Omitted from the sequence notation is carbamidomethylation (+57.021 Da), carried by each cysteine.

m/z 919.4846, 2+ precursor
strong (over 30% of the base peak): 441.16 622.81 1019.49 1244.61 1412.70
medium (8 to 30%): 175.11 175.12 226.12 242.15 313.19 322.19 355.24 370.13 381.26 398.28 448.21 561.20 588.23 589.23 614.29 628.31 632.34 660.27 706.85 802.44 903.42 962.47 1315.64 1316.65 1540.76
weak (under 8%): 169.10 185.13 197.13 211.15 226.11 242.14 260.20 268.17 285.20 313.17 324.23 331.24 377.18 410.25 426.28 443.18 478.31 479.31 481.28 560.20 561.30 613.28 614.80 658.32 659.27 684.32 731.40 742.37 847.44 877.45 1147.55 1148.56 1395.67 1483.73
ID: LALGAPAPQGCAVALASDR
Conf.: 0.99
PTMs: only the fixed ones
Elemental formula: C78H132N24O25S
Precursor error: +1.6 ppm
Explained intensity: 51%
Species: Homo sapiens
Fragment matches:
| m/z | ion |
|---|---|
| 377.18 | y3 |
| 448.21 | y4 |
| 561.30 | y5 |
| 614.29 | y12-NH3^2 |
| 622.81 | y12^2 |
| 632.34 | y6 |
| 658.32 | y13^2 |
| 706.85 | y14^2 |
| 731.40 | y7 |
| 742.37 | y15^2 |
| 802.44 | y8 |
| 962.47 | y9 |
| 1019.49 | y10 |
| 1147.55 | y11 |
| 1148.56 | y11 13C |
| 1244.61 | y12 |
| 1315.64 | y13 |
| 1316.65 | y13 13C |
| 1395.67 | y14-NH3 |
| 1412.70 | y14 |
| 1483.73 | y15 |
| 1540.76 | y16 |

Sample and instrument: Taxon: Homo sapiens. Experimental condition: clinical group: histologically normal; time: adult; material: CD4+ T cells; extract: basic reversed-phase peptide fractionation; method: basic reversed-phase fractionation, LTQ Orbitrap Elite; fraction: 20. Which fragmentation method? HCD.